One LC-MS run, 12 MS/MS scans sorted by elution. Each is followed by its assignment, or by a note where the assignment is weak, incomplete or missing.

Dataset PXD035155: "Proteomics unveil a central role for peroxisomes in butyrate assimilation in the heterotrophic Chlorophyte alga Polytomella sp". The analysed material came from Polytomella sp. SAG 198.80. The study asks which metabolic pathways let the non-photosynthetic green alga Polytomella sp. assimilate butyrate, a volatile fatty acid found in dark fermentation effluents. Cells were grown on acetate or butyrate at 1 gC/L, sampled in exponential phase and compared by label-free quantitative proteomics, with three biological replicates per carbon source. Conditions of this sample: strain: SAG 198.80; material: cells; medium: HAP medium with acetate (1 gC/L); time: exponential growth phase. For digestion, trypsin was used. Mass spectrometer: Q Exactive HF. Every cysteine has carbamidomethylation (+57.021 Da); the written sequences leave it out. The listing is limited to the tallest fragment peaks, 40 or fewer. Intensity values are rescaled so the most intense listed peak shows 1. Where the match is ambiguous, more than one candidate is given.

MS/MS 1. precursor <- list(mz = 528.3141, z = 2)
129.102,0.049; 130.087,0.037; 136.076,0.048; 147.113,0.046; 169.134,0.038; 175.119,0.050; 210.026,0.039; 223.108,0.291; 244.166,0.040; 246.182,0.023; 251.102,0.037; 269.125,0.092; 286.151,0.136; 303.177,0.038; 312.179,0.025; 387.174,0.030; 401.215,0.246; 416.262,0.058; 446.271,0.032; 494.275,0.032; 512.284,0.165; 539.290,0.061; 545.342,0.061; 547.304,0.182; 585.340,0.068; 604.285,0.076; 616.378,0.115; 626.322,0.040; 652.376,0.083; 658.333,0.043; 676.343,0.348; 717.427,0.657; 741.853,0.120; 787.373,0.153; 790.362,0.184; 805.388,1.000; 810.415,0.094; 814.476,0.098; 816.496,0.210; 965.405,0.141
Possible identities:
#1 AAPVTAVALSR 98%
Matched peaks:
175.119 → y1
446.271 → y4
545.342 → y5
616.378 → y6
717.427 → y7
816.496 → y8

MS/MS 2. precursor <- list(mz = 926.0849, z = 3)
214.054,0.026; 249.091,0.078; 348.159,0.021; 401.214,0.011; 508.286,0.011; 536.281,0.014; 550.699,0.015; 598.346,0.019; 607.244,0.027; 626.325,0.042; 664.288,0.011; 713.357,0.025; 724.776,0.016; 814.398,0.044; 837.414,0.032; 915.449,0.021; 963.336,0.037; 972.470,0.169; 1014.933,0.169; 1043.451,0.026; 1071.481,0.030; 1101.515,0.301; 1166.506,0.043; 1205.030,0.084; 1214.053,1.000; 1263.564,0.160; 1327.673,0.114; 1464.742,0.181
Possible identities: no peptide assigned

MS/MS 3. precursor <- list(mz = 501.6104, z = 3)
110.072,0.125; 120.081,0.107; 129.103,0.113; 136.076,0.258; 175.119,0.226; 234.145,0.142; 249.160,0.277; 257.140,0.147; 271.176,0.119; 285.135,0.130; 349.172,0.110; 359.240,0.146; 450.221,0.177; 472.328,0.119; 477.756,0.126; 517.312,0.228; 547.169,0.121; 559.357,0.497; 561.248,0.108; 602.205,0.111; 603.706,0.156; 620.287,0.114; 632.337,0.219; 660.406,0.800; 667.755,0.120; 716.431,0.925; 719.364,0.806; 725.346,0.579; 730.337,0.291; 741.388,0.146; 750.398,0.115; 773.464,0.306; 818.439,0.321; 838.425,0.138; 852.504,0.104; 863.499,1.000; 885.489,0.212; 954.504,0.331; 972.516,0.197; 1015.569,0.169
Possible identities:
#1 ASGKEQELTSLALR 90%
Matched peaks:
175.119 → y1
271.176 → y2-NH3
359.240 → y3
472.328 → y4
559.357 → y5
660.406 → y6
730.337 → b7

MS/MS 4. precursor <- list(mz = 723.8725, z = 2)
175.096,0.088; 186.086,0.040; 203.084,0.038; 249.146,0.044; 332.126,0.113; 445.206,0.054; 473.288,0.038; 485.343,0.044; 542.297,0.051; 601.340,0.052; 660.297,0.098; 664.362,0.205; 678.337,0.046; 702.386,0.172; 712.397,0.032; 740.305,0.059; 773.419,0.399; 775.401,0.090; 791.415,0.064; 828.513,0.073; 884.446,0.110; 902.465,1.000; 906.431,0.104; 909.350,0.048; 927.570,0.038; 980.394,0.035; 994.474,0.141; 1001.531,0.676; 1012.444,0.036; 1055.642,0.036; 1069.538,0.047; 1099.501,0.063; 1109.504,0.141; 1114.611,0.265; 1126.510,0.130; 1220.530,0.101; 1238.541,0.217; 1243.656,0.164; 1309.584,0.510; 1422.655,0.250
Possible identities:
#1 WKTEEATAQVQR 60%
Matched peaks:
601.340 → y5
702.386 → y6
773.419 → y7
884.446 → y8-H2O
902.465 → y8

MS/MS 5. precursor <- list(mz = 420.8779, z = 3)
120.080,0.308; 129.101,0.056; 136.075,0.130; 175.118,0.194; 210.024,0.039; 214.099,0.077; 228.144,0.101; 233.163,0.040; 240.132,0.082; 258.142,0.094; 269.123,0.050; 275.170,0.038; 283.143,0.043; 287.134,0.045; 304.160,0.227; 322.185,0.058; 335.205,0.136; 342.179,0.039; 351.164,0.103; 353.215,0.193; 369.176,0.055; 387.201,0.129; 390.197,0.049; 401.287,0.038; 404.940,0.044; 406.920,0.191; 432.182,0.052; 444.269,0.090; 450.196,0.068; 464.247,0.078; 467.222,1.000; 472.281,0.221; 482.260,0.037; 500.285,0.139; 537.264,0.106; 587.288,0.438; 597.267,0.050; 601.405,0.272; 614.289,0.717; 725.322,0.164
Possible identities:
#1 EKLFEFYER 95%
Matched peaks:
120.080 → Imm-F
136.075 → Imm-Y
175.118 → y1
240.132 → b2-H2O
258.142 → b2
287.134 → y2-NH3
304.160 → y2
353.215 → b3-H2O
390.197 → int LFE
450.196 → y3-NH3
467.222 → y3
500.285 → b4-H2O
537.264 → int LFEF
597.267 → y4-NH3
614.289 → y4
725.322 → y5-H2O

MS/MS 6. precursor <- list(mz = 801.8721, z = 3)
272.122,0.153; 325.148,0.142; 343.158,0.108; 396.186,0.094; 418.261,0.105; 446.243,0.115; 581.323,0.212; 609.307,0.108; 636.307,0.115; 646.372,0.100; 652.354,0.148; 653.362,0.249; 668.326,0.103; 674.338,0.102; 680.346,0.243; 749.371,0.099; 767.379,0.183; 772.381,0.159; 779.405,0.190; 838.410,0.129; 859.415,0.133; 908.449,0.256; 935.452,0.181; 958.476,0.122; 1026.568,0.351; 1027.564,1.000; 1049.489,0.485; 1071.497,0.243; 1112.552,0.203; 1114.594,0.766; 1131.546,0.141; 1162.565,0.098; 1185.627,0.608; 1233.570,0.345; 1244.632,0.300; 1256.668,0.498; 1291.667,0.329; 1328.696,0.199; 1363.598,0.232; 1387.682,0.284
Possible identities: none found

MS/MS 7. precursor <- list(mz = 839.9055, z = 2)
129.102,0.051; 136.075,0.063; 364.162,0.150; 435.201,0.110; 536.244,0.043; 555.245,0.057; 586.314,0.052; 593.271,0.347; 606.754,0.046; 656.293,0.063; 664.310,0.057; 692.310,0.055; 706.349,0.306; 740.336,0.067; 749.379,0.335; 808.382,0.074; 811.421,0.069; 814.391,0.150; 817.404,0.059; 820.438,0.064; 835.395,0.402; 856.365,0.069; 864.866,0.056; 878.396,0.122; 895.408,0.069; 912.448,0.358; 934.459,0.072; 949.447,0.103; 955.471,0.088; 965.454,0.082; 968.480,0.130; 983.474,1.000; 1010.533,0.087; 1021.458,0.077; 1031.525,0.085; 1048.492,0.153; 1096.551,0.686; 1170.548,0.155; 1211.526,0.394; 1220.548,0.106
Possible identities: unknown

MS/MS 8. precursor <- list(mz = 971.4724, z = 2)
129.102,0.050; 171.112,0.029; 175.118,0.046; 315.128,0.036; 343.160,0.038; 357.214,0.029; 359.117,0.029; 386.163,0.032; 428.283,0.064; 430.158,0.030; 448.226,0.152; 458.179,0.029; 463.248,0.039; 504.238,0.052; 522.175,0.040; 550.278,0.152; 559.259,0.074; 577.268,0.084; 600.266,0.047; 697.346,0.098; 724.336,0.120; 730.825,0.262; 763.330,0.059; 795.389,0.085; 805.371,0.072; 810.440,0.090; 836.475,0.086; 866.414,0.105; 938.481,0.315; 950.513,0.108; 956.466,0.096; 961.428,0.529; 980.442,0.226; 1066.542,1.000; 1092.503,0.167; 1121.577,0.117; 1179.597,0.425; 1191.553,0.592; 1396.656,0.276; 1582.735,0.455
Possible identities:
#1 AVADGADYIGAGALFSTNTK 90%
Matched peaks:
129.102 → y1-H2O
171.112 → b2
315.128 → int ADGA
343.160 → int VADG
359.117 → int DGAD
463.248 → y4
550.278 → y5
600.266 → b7
697.346 → y6
763.330 → b8
810.440 → y7
938.481 → y9
1066.542 → y11

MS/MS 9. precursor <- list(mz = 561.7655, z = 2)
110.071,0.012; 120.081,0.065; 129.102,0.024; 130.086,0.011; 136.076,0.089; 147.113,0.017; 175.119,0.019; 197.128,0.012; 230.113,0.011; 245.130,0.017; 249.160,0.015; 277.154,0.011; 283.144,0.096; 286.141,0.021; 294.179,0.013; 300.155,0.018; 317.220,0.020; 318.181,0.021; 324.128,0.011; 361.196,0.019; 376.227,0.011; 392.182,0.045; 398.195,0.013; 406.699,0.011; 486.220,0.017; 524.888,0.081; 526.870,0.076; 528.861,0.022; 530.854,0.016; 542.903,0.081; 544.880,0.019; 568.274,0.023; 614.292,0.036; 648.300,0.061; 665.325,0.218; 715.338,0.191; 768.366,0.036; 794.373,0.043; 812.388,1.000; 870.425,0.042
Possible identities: not identified

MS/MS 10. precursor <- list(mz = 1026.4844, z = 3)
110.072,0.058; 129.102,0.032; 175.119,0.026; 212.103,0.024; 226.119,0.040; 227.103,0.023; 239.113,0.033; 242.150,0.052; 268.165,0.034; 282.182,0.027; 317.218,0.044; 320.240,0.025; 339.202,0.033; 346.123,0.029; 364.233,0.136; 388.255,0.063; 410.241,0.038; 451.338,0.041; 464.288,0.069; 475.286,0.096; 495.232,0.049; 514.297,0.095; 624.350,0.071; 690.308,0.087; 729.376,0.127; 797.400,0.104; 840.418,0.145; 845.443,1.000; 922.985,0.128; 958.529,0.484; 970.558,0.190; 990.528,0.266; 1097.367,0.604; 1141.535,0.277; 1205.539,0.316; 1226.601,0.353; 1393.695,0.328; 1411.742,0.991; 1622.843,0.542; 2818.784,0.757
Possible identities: unidentified

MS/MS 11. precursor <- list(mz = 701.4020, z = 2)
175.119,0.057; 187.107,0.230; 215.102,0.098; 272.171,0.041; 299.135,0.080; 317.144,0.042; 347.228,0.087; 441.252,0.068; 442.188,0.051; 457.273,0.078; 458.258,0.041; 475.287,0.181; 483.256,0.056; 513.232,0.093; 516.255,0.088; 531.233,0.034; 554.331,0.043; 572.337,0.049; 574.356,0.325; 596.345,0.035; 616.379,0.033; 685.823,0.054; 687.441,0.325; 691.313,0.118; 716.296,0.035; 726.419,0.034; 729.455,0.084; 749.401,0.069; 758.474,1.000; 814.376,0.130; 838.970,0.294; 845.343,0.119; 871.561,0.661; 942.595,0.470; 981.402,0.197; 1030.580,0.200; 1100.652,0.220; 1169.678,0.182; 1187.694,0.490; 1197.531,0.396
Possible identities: no confident match

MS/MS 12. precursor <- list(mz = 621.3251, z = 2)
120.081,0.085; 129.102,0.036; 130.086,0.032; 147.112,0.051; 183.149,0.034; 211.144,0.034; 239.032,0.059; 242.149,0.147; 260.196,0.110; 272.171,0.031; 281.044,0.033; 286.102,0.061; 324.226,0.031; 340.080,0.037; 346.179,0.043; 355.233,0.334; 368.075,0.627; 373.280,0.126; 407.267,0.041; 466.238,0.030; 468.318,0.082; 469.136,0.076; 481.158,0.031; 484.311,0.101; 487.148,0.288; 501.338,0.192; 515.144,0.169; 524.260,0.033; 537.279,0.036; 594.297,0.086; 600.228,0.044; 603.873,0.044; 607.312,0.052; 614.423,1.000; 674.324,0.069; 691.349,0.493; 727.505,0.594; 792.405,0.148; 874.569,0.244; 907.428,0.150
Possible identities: unassigned